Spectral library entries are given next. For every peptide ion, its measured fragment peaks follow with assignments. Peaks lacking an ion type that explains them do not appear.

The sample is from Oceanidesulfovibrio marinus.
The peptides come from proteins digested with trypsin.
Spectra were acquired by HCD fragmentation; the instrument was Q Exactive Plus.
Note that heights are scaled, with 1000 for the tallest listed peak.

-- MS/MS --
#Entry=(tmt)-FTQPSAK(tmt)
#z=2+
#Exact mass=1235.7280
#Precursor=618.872
m/z (Th)	Height	ion
120.081	68	Imm-F
230.170	1000	cleaved tag
349.243	139	a1
376.275	400	y1
377.238	354	b1
447.312	65	y2
450.292	29	a2
478.285	178	b2
534.345	63	y3
578.350	88	a3
588.334	67	b3-H2O
606.344	405	b3
609.865	123	prec-H2O 2+
610.362	215	prec-NH3 2+
631.396	683	y4
742.427	74	y5-NH3
759.458	53	y5
790.432	28	b5
860.504	205	y6
How sure: 99%

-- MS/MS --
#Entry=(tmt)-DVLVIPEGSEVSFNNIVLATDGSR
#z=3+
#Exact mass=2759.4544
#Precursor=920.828
m/z (Th)	Height	ion
102.055	15	Imm-E
120.081	58	Imm-F
175.119	43	y1
187.108	14	internal-VS
199.071	24	internal-SE-H2O
199.107	25	internal-PE-CO
200.139	11	internal-NI-CO
207.112	18	internal-SF-CO
217.082	22	internal-SE
227.102	79	internal-PE
228.134	11	internal-NI
229.093	31	internal-NN
230.170	14	cleaved tag
235.107	12	internal-SF
256.092	26	internal-EGS-H2O
262.118	15	internal-FN
274.103	19	internal-EGS
284.123	145	internal-PEG
319.171	271	y3
342.176	25	internal-NNI
345.196	20	b1
371.155	53	internal-PEGS
376.160	19	internal-FNN
434.198	59	y4
444.264	54	b2
463.192	21	internal-SFNN
500.197	114	internal-PEGSE
535.246	130	y5
557.348	143	b3
599.266	51	internal-PEGSEV
606.283	194	y6
628.422	21	a4
656.417	499	b4
719.367	220	y7
741.506	28	a5
769.501	1000	b5
818.435	279	y8
931.519	65	y9
995.596	48	b7
1045.561	68	y10
1052.615	20	b8
1139.647	19	b9
1142.574	11	y11-NH3
1159.605	103	y11
1268.692	50	b10
1289.655	10	y12-NH3
1306.674	62	y12
1367.759	43	b11
1376.681	29	y13-NH3
1393.705	130	y13
1436.778	10	b12-H2O
1454.793	14	b12
1492.774	35	y14
How sure: 99%

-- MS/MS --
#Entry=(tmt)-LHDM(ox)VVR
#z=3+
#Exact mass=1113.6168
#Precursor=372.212
m/z (Th)	Height	ion
110.071	1000	Imm-H
112.087	155	Imm-R-NH3
158.092	338	y1-NH3
175.119	929	y1
230.170	580	cleaved tag
240.660	657	b2 2+
257.160	70	y2-NH3
274.187	281	y2
298.173	731	b3 2+
315.259	158	a1
343.253	540	b1
350.879	799	prec-CH4SO 3+
354.692	93	y6-CH4SO 2+
366.209	78	prec-H2O 3+
386.691	58	y6 2+
456.291	411	y4-CH4SO
480.312	176	b2
502.280	51	y4-H2O
520.290	51	y4
571.319	328	y5-CH4SO
595.339	85	b3
How sure: 95%